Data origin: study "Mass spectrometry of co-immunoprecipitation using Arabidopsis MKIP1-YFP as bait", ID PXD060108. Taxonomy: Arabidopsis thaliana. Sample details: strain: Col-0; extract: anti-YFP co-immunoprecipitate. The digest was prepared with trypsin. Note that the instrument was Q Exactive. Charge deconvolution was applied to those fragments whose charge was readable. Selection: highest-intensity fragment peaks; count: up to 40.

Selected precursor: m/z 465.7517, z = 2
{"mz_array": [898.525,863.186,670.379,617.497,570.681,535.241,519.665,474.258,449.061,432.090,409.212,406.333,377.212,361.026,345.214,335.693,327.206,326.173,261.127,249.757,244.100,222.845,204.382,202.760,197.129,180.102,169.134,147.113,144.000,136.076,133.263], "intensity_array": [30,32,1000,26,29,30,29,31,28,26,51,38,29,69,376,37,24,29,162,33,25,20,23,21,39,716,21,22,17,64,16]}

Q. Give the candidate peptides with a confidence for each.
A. IM(ox)PVEPTK
Certainty: 0.99
Other contenders: nothing close

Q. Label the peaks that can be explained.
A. 147.113 is y1, 197.129 is b2-CH4SO, 261.127 is b2, 326.173 is internal PVE, 327.206 is y3-H2O, 335.693 is y6 2+, 345.214 is y3, 377.212 is y7-CH4SO 2+, 409.212 is y7 2+, 474.258 is y4, 670.379 is y6

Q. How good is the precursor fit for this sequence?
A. The calculated m/z equals 465.7519; accordingly, the error equals -0.4 ppm.

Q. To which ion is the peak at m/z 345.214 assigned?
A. What appears at m/z 345.214 is y3, namely the last 3 residues (PTK), charge 1+.

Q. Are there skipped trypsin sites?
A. Count: 0.

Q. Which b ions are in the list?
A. b2.